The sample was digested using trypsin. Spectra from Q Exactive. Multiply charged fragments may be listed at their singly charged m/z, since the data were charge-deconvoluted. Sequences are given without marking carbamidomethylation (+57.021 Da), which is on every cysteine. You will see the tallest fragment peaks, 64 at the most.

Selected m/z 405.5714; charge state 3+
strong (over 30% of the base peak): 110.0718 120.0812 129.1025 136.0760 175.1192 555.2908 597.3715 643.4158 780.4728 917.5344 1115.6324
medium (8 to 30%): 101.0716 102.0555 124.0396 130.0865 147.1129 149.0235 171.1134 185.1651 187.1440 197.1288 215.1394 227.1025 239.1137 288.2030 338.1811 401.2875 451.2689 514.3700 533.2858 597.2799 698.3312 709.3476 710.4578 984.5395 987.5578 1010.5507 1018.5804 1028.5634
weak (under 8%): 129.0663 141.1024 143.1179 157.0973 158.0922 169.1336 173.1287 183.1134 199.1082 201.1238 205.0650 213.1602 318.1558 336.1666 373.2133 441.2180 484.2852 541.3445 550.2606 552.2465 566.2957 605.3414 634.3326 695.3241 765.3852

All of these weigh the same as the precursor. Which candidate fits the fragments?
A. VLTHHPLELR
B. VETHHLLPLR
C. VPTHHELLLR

Candidate C.

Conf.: high, 99%
Matched peaks:
175.1192,y1
288.2030,y2
401.2875,y3
514.3700,y4
643.4158,y5
780.4728,y6
917.5344,y7
1018.5804,y8
1115.6324,y9
197.1288,b2
158.0922,y1-NH3
169.1336,a2
171.1134,PT-CO internal
199.1082,PT internal
239.1137,TH internal
318.1558,PTH-H2O internal
336.1666,PTH internal
102.0555,imm. E
110.0718,imm. H